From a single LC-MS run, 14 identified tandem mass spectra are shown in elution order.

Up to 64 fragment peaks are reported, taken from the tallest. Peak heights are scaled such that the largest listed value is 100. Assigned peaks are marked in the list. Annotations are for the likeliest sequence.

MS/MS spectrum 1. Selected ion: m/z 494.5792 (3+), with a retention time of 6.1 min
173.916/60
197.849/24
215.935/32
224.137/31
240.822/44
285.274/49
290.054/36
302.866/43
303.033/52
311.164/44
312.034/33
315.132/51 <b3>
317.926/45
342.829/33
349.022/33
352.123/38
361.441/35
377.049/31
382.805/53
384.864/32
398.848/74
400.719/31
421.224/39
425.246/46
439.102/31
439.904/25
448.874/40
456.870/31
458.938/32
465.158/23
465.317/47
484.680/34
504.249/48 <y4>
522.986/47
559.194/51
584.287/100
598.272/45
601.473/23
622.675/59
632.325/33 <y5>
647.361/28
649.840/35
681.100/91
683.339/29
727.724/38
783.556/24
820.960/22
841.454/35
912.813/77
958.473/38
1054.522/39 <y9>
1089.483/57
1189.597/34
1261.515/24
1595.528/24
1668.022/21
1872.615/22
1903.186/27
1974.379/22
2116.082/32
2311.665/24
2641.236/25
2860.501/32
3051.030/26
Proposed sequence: GEQIVDAHKEEAR, highly likely, 90%
Modifications: none; Elemental formula: C61H100N20O23; Share of listed intensity explained: 7%; Source protein: Archaeal Lon protease (VNG_0303G, Q9HSC3)

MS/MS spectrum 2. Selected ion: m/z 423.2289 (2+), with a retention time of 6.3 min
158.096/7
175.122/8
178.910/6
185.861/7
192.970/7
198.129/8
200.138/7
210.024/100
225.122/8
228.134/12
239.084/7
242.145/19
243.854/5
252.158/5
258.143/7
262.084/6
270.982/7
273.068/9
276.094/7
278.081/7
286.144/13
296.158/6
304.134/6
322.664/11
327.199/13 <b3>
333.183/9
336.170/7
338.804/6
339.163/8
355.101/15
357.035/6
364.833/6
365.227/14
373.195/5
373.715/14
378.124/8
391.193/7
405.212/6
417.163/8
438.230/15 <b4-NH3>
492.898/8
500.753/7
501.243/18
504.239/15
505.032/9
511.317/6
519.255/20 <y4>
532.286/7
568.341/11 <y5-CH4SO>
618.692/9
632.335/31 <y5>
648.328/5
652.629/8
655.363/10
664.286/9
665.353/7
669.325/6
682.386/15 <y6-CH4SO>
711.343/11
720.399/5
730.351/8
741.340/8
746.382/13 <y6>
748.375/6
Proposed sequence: VNLQM(ox)PK, highly likely, 90%
Modifications: oxidation on M5; Elemental formula: C36H64N10O11S; Share of listed intensity explained: 17%; Source protein: Cytochrome b6 (cyb, Q9HRR2)

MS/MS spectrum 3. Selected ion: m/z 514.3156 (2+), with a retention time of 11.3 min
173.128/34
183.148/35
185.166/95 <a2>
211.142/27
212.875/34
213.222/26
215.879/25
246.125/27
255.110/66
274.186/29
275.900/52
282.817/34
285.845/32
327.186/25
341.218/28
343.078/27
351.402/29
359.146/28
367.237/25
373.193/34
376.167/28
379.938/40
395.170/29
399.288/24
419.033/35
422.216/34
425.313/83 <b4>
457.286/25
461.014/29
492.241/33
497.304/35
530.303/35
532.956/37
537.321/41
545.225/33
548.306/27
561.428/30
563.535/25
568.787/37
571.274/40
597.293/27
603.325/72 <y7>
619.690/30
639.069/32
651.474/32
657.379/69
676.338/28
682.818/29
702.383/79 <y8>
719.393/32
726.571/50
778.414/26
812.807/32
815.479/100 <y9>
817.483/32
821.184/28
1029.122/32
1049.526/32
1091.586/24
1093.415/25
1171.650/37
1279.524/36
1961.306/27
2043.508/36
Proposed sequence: VIIVGGGTVGR, highly likely, 90%
Modifications: none; Elemental formula: C45H82N14O13; Share of listed intensity explained: 18%

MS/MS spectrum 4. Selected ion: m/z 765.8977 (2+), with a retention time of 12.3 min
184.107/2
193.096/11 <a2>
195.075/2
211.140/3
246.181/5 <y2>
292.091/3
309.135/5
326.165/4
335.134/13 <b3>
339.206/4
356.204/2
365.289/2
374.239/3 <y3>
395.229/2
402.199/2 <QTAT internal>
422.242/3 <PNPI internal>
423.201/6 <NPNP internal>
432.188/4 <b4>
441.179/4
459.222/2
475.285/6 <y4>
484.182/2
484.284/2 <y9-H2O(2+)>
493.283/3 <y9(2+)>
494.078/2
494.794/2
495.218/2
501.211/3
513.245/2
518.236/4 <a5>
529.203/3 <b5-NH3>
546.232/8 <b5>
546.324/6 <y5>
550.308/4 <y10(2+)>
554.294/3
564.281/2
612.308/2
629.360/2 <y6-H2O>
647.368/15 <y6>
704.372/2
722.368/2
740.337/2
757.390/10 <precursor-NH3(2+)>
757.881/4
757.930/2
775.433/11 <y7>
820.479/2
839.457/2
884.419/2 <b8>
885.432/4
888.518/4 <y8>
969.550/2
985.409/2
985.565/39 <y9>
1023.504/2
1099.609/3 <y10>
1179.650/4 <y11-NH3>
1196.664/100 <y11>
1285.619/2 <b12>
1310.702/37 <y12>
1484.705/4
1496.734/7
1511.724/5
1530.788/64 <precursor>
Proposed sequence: GYNPNPIQTATQVK, almost certain, 99%
Modifications: none; Elemental formula: C67H107N19O22; Share of listed intensity explained: 80%

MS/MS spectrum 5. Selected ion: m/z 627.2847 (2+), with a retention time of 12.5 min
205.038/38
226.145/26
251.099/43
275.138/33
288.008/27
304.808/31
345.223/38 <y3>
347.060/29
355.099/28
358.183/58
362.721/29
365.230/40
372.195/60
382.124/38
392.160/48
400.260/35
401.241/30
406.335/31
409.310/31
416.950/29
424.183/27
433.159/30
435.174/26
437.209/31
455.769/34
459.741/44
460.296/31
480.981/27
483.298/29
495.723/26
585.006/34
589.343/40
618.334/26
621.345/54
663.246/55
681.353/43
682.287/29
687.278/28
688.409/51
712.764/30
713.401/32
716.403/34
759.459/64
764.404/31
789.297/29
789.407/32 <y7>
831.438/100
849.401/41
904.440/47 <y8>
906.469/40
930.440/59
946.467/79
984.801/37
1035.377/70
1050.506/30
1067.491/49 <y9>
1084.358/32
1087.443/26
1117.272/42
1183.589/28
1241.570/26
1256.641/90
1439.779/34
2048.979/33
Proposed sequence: GEYDTDLDVAR, highly likely, 90%
Modifications: none; Elemental formula: C52H80N14O22; Share of listed intensity explained: 7%; Source protein: Transducer protein Htr4 (htr4, P0DMI4)

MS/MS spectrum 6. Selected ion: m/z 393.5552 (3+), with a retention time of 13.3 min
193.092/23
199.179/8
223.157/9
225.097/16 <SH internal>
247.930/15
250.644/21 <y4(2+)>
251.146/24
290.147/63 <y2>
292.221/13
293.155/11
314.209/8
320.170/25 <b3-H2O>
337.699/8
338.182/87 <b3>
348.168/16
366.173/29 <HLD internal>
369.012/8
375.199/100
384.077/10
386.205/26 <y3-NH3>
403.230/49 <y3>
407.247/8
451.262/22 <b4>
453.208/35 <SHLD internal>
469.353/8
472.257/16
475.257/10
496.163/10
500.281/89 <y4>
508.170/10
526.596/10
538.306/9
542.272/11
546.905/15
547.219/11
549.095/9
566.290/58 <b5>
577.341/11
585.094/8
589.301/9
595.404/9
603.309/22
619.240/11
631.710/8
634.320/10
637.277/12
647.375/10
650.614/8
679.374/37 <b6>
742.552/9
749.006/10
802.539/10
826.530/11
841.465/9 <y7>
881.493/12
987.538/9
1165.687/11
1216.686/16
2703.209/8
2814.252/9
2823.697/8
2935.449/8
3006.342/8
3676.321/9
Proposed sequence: LSHLDLPLDR, almost certain, 99%
Modifications: none; Elemental formula: C52H87N15O16; Share of listed intensity explained: 47%; Source protein: ZIP family metal transporter (VNG_1744H, Q9HP95)

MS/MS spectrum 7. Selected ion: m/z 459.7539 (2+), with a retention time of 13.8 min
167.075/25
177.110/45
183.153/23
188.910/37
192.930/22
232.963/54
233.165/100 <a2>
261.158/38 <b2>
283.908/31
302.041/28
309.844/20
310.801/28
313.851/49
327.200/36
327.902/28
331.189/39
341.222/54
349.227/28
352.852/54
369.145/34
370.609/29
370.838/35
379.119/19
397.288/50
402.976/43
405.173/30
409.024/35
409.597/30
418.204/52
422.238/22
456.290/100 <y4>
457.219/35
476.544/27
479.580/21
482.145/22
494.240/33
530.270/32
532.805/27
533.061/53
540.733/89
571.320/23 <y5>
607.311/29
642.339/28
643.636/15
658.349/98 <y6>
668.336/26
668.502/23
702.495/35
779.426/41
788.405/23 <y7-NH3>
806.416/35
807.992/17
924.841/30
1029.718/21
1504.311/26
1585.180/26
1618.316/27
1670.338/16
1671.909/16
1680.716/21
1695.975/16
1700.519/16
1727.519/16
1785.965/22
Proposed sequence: LFSDPLAR, highly likely, 90%
Modifications: none; Elemental formula: C42H67N11O12; Share of listed intensity explained: 17%; Source protein: Ba3-type terminal oxidase subunit I (cbaA, A0A510N8L2)

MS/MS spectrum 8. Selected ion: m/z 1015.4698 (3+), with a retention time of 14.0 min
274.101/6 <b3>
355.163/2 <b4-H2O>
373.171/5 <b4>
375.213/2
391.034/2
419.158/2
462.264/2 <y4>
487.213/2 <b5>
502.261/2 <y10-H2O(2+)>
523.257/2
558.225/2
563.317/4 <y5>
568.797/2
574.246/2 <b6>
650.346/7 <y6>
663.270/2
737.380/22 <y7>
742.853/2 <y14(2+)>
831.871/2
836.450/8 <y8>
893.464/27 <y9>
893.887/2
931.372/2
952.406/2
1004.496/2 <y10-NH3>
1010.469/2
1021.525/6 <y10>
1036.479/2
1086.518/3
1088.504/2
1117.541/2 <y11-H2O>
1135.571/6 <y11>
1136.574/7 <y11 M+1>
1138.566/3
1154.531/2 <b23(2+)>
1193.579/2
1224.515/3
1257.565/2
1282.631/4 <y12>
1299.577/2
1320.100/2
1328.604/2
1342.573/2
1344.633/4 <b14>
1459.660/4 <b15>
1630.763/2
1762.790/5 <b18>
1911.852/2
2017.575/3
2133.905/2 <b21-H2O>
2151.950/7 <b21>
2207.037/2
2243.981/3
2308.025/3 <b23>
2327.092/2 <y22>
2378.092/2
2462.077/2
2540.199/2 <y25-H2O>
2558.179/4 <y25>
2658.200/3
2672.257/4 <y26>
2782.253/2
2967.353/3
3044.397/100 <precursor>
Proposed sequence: SDAVNSSGGVKDNIDTSDFNQGVSSTSSIR, almost certain, 99%
Modifications: none; Elemental formula: C122H198N38O53; Share of listed intensity explained: 79%; Source protein: Cell surface glycoprotein (csg, P0DME1)

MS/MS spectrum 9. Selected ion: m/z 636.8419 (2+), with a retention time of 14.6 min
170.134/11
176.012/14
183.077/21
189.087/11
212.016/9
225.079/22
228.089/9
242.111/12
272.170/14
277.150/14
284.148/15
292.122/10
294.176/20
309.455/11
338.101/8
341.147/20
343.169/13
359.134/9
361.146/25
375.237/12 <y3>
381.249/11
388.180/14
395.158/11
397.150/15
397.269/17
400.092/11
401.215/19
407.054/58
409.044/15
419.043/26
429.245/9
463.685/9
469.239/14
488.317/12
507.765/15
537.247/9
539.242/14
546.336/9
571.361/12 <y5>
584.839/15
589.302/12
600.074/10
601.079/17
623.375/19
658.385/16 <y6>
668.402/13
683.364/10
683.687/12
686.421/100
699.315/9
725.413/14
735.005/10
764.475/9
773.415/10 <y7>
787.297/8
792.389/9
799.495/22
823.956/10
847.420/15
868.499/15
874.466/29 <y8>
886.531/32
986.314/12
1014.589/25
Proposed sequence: LLGDTDSPVSLR, highly likely, 90%
Modifications: none; Elemental formula: C54H93N15O20; Share of listed intensity explained: 8%; Source protein: Mrp-type sodium/proton antiporter system subunitD2 (mrpD2, Q9HRT0)

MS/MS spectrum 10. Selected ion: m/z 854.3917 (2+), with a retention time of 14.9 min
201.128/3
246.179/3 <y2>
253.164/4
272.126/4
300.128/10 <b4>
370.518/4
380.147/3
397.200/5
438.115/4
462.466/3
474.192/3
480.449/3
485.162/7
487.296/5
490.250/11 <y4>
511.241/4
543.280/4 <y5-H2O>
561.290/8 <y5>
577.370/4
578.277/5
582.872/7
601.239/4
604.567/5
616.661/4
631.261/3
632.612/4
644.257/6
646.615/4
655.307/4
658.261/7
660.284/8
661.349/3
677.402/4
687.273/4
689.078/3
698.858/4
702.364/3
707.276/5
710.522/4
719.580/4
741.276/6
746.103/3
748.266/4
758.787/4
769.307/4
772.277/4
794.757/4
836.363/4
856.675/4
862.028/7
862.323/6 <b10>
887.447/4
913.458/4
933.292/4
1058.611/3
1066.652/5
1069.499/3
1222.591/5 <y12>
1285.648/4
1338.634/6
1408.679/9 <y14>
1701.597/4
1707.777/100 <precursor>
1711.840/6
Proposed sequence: AGGNADGDGFSVVADEVK, highly likely, 90%
Modifications: none; Elemental formula: C71H110N20O29; Share of listed intensity explained: 39%; Source protein: Sensory rhodopsin I transducer (htr1, P0DMI3)

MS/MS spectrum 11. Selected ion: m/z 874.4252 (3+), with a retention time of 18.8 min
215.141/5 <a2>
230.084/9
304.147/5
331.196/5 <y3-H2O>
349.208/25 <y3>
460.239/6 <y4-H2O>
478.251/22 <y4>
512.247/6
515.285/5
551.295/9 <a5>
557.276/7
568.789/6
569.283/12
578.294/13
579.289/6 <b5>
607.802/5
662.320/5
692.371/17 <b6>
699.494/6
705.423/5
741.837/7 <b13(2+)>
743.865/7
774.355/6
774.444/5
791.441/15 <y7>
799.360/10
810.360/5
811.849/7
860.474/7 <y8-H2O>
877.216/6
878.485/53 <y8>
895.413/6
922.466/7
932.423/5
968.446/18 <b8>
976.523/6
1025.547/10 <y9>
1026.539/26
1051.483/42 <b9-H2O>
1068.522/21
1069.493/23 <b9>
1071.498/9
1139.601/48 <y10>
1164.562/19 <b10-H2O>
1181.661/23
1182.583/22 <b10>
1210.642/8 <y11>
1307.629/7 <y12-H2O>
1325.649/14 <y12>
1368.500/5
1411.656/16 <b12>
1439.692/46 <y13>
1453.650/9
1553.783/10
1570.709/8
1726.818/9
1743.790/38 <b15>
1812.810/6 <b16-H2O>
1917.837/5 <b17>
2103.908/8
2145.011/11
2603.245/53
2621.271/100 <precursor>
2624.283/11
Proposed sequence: LEQAHIEM(ox)TINDANFSSLLETTK, almost certain, 99%
Modifications: oxidation on M8; Elemental formula: C112H181N29O41S; Share of listed intensity explained: 63%

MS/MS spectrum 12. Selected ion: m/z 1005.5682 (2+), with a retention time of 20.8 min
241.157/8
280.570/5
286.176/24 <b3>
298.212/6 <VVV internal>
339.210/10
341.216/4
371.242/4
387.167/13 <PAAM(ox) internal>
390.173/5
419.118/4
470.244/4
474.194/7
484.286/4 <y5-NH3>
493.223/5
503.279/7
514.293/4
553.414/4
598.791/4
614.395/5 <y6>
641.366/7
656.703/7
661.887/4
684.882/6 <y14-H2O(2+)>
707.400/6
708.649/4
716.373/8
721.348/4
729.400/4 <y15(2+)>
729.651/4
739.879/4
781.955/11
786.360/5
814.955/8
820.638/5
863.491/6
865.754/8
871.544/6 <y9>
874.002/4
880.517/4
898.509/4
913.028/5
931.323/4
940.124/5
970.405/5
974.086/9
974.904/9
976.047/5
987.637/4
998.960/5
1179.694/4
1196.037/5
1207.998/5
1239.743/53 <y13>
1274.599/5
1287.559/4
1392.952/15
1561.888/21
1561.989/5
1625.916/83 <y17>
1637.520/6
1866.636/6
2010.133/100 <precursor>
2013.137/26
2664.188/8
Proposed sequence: SVVVPAAM(ox)PGTITGVILGVGR, highly likely, 90%
Modifications: oxidation on M8; Elemental formula: C89H156N24O26S; Share of listed intensity explained: 47%; Source protein: Phosphate transport system permease protein PstA (pstA1, Q9HML7)

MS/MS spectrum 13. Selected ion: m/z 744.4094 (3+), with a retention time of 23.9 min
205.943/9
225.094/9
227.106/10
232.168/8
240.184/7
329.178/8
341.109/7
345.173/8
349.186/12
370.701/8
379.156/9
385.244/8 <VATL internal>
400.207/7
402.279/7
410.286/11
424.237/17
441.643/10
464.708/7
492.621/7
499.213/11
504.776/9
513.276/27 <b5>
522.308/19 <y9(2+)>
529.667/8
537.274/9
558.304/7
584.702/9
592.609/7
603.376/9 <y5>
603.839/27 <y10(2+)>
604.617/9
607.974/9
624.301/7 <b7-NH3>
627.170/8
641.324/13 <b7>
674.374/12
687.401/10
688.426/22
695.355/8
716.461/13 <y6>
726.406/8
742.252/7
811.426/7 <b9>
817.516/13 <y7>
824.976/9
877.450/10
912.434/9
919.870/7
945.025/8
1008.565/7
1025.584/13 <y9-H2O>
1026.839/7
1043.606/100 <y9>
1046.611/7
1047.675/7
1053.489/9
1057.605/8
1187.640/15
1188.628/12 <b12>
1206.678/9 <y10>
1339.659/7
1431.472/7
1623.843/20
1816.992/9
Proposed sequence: AVDNLAGVATLYPETITLITR, highly likely, 90%
Modifications: none; Elemental formula: C100H167N25O32; Share of listed intensity explained: 38%; Source protein: Immunogenic protein (imp, Q9HRU5)

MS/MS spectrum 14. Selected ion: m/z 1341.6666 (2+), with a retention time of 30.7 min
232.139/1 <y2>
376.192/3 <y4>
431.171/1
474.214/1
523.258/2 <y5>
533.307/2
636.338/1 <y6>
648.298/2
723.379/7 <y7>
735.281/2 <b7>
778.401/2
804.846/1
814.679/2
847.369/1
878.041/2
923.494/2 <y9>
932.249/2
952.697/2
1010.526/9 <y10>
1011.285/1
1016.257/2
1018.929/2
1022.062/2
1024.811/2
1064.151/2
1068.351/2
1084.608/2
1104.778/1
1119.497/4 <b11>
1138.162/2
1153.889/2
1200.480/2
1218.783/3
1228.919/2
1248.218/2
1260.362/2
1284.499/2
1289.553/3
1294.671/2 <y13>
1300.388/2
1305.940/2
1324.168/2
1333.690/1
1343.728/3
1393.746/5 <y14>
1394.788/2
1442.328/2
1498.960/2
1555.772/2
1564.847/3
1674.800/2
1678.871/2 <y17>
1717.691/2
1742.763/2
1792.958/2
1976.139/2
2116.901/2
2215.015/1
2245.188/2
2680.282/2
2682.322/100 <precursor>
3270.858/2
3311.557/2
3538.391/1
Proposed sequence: GADTFDQGVIDGIVNAVSSISLFSGGR, highly likely, 90%
Modifications: none; Elemental formula: C116H184N32O41; Share of listed intensity explained: 59%; Source protein: F420H2:quinone oxidoreductase chain L (nuoL, Q9HRL3)

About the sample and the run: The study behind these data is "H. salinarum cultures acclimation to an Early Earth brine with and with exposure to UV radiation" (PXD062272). The sample is from Halobacterium salinarum NRC-1. The study tests whether acclimation of Halobacterium salinarum to Early Earth and Mars analogue brines changes cell envelope composition and affects how well envelope proteins survive UV irradiation in brine. Cell envelope extracts from control and brine-acclimated cultures were incubated in a chaotropic brine (E2), with or without UV exposure, and their proteins were profiled by LC-MS/MS. Recorded for this sample: strain: NRC-1; material: cell envelope extract; extract: cell envelope proteins, tryptic digest. Proteins were cut into peptides with trypsin. Note that the instrument was maXis.